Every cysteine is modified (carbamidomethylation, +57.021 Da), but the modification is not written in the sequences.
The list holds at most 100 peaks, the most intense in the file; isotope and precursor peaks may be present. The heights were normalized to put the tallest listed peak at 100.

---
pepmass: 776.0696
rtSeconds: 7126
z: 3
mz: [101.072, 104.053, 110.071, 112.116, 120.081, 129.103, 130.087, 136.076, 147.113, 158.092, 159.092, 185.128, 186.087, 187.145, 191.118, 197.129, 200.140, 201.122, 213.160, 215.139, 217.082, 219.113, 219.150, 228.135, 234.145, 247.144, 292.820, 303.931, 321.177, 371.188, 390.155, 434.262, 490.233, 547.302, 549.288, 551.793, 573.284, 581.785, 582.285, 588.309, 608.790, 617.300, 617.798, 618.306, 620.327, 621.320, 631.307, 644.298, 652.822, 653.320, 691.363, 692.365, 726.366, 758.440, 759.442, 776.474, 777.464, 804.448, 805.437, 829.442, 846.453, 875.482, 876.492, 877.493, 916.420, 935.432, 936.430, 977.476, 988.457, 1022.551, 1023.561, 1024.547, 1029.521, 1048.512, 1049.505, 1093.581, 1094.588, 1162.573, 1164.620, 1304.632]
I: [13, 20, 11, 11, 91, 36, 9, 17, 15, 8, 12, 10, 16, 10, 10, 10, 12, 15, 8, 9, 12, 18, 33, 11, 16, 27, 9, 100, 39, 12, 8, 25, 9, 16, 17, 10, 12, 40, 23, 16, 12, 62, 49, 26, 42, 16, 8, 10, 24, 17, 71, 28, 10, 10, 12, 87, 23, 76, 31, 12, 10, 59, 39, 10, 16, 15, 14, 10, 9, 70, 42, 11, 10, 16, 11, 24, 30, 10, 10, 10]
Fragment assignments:
147.11 → y1 +K
234.15 → y2 +S
321.18 → y3 +S
434.26 → y4 +I
549.29 → y5 +D
620.33 → y6 +A
691.36 → y7 +A
804.45 → y8 +L
875.48 → y9 +A
1022.55 → y10 +F
1093.58 → y11 +A
547.30 → y11²⁺
1164.62 → y12 +A
247.14 → b2 +VF
490.23 → b4 +QD
935.43 → b8
1048.51 → b9 +L
1162.57 → b10 +N
581.79 → b10²⁺
617.30 → b11²⁺ +A
1304.63 → b12 +A
652.82 → b12²⁺
129.10 → y1-H2O
130.09 → y1-NH3
608.79 → b11-NH3²⁺
644.30 → b12-NH3²⁺
219.15 → a2
158.09 → internal-NA-CO
185.13 → internal-AL
186.09 → internal-NA
191.12 → internal-AF-CO
200.14 → internal-LN-CO
201.12 → internal-IS
219.11 → internal-AF
228.14 → internal-LN
101.07 → immonium Q
104.05 → immonium M
120.08 → immonium F
582.29 → b10²⁺+i
617.80 → b11²⁺+i
618.31 → b11²⁺+2i
653.32 → b12²⁺+i
692.37 → y7+i
876.49 → y9+i
877.49 → y9+2i
936.43 → b8+i
1023.56 → y10+i
1094.59 → y11+i
Likeliest peptide: VFQDKDAMLNAAFALAADISSK
Assignment confidence: high
Modifications: none
Calculated mass: 2325.1675 Da
Precursor mass error: +8.4 ppm
From protein: Delta(3,5)-Delta(2,4)-dienoyl-CoA isomerase, mitochondrial (Ech1, O35459)
Position in protein: 245-266
Taxon: Mus musculus
Measured neutral mass: 2325.187 Da
Order taken from the database: V1-F2, Q3-D4, K5-M8

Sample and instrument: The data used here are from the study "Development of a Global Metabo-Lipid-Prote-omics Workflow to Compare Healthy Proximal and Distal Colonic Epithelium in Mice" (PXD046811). organism=Mus musculus. The sample: genotype: wild type; health: healthy. Digestion was done with trypsin. Instrument: Q Exactive HF-X (fragmentation by HCD).